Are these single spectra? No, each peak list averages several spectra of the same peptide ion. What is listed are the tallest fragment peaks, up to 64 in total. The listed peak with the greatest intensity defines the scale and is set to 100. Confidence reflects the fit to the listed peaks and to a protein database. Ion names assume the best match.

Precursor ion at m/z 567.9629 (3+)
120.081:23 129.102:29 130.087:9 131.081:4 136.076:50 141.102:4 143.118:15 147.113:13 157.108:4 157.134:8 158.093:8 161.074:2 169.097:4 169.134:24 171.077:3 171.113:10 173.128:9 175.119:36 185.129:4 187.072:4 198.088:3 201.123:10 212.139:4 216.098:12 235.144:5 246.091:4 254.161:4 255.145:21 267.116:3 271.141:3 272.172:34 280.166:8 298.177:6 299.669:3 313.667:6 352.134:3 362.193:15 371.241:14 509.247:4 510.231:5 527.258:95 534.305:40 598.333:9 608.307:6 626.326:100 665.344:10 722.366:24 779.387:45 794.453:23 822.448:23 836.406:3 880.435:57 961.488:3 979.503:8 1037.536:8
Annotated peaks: [(136.076, "Imm-Y"), (157.108, "y1-H2O"), (158.093, "y1-NH3"), (173.128, "internal-VT-CO"), (175.119, "y1"), (198.088, "internal-TGG-H2O"), (201.123, "internal-VT"), (216.098, "internal-TGG"), (246.091, "internal-GGM"), (254.161, "b2"), (255.145, "y2-NH3"), (272.172, "y2"), (280.166, "internal-PVT-H2O"), (298.177, "internal-PVT"), (313.667, "b6^2"), (352.134, "internal-GMY"), (362.193, "b7^2"), (371.241, "y3"), (509.247, "b5-H2O"), (510.231, "b5-NH3"), (527.258, "b5"), (534.305, "y4"), (598.333, "a6"), (626.326, "b6"), (665.344, "y5"), (722.366, "y6"), (779.387, "y7"), (794.453, "a8"), (822.448, "b8"), (880.435, "y8"), (961.488, "y9-H2O"), (979.503, "y9"), (1037.536, "b11")]
Shortlist: {"RPGTDVPVTGGMYVPR": "high"}
Modifications: none
Molecular formula: C74H120N22O22S
Theoretical neutral mass: 1700.8668 Da
Share of listed intensity explained: 79%
Backbone bonds with an ion: 12 of 15
Residues whose order the peaks leave open: R1-P2, G3-D5

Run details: Derived from Escherichia coli. How were the ions fragmented? By HCD.